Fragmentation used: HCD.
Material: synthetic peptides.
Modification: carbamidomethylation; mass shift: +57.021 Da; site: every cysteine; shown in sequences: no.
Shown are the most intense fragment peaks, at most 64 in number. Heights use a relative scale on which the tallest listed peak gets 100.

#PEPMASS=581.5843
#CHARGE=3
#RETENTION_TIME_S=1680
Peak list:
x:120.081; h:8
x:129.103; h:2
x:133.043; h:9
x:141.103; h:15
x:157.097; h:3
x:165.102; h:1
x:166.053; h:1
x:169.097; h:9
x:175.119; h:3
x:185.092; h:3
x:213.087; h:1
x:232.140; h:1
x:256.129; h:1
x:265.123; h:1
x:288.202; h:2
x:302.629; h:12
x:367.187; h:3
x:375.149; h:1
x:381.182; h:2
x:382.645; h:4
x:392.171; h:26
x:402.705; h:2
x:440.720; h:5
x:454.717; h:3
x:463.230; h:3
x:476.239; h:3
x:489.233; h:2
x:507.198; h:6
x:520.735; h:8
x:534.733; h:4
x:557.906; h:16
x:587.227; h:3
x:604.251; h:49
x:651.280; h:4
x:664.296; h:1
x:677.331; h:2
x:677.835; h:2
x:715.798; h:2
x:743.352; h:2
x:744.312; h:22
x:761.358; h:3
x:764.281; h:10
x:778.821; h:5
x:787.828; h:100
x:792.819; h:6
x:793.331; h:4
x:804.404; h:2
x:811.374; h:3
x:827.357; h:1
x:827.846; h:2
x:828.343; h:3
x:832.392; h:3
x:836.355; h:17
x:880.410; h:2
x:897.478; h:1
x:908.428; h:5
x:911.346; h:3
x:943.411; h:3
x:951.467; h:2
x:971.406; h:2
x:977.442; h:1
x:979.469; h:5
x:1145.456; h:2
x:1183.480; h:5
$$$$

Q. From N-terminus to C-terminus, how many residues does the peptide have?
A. The peptide is 15 residues long.

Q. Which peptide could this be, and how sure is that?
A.
#1 APSGERSFFCPDCGR (99%)

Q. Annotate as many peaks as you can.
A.
ion	m/z
imm F	120.081
imm C(cam)	133.043
a2	141.103
int. PS-CO	157.097
b2	169.097
y1	175.119
int. PS	185.092
int. PD	213.087
y2	232.140
b3	256.129
y5²⁺	302.629
y3-NH3	375.149
y6²⁺	382.645
y3	392.171
y4	507.198
y14³⁺	557.906
y5-NH3	587.227
y5	604.251
y10²⁺	651.280
y11²⁺	715.798
y12²⁺	744.312
y6	764.281
y13-H2O²⁺	778.821
y13²⁺	787.828
a8	804.404
y14-H2O²⁺	827.357
y14-NH3²⁺	827.846
y14-NH3²⁺ M+1	828.343
b8	832.392
y14²⁺	836.355
y7	911.346
a9	951.467
b9	979.469
y9	1145.456